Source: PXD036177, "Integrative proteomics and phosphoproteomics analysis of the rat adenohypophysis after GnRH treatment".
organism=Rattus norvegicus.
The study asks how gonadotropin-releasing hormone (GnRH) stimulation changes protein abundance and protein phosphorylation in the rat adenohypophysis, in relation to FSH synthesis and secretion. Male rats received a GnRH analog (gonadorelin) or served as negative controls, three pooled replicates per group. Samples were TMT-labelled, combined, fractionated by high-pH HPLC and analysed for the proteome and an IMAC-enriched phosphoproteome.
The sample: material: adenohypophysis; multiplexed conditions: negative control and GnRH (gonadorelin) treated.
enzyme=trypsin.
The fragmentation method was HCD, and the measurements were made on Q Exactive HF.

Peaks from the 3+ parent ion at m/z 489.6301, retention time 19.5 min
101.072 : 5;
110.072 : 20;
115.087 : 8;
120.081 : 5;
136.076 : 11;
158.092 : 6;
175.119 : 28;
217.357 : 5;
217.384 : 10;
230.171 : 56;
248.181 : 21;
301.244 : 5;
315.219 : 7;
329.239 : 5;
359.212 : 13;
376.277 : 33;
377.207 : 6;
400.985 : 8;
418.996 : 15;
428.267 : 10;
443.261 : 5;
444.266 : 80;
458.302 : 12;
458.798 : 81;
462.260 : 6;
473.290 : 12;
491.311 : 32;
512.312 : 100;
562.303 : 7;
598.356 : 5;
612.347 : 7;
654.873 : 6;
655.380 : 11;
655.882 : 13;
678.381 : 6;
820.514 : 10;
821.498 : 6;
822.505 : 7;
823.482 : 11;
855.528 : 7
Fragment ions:
* 175.119 = y(1)
* 315.219 = y(3)²⁺
* 855.528 = y(5)
* 428.267 = y(5)²⁺
* 512.312 = y(7)²⁺
* 329.239 = b(1)
* 444.266 = b(2)
* 598.356 = b(7)²⁺
* 158.092 = y(1)-NH3
* 301.244 = a(1)
* 230.171 = cleaved tag
Match: (+229.16)-VDPAPEK(+229.16)PR - 99%
Mods: a TMT 6/10/11-plex tag on the N-terminus and a TMT 6/10/11-plex tag on K7
Monoisotopic mass: 1465.8659 Da
Bonds covered: 6 of 8
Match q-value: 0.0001
Species: Rattus norvegicus
Order not shown by the fragments: P3-A4, P5-E6